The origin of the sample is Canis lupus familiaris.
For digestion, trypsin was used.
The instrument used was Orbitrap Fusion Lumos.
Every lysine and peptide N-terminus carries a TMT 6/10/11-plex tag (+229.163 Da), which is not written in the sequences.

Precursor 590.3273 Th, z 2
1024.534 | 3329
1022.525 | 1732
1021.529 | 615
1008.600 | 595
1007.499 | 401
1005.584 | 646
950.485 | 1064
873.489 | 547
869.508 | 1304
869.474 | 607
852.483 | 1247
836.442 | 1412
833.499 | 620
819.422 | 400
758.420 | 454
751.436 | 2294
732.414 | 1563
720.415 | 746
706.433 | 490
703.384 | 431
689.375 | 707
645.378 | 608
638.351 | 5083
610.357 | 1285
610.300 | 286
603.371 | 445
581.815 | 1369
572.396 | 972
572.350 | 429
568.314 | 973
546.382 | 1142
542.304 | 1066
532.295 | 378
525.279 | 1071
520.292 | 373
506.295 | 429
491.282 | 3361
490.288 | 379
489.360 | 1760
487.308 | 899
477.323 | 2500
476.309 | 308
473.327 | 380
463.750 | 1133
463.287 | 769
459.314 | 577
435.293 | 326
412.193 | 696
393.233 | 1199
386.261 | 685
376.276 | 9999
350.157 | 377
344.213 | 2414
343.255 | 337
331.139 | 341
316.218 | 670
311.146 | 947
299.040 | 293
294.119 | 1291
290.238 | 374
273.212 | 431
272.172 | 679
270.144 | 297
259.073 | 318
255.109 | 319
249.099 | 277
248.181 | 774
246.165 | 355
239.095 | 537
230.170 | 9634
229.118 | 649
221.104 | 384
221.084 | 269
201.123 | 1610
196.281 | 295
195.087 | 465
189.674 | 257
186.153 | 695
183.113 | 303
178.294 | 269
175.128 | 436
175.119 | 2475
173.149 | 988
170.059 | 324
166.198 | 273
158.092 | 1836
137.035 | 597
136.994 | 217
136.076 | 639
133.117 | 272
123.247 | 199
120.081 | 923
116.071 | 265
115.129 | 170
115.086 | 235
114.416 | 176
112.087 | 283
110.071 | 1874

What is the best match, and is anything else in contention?
NFFLTH[Oxidation]R (fairly high)

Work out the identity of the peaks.
immonium H 110.07, immonium R-17 112.09, immonium F 120.08, y1-17 158.09, y1 175.12, intact tag 230.17, y2-17 311.15, a1 316.22, b1 344.21, y3-17 412.19, a2 463.29, b2 491.28, y4-17 525.28, y4 542.30, precursor-17^2 581.82, a3 610.36, b3 638.35, y5 689.38, b4 751.44, y6-17 819.42, y6 836.44, b5 852.48